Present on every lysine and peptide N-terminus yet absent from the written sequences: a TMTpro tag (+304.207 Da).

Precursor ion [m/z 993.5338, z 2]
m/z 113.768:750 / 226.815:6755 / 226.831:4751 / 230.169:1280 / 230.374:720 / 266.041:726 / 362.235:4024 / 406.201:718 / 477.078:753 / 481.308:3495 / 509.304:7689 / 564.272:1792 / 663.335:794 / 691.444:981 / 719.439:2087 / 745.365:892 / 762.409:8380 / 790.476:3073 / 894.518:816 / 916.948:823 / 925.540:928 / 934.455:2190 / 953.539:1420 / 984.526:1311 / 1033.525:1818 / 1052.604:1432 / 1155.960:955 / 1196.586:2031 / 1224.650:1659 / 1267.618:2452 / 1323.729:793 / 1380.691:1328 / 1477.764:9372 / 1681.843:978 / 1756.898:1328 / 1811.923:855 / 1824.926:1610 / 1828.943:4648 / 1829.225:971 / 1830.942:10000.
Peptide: GFPLAYVGDVVGTGSSR
How sure: very strong
Mods: only the fixed ones; Formula: C83[13C]7H141N21[15N]2O27; Intensity explained: 61%; Bonds covered: 12 of 16; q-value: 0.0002; Observed mass: 1985.053 Da
Marked peaks:
- 362.235: b1
- 406.201: y4
- 481.308: a2
- 509.304: b2
- 564.272: y6
- 663.335: y7
- 691.444: a4
- 719.439: b4
- 762.409: y8
- 790.476: b5
- 925.540: a6
- 934.455: y10
- 953.539: b6
- 984.526: prec-18^2
- 1033.525: y11
- 1052.604: b7
- 1196.586: y12
- 1224.650: b9
- 1267.618: y13
- 1323.729: b10
- 1380.691: y14
- 1477.764: y15
- 1811.923: b16

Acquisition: Proteolytic enzyme: trypsin. Mass spectrometer used: Orbitrap Fusion Lumos.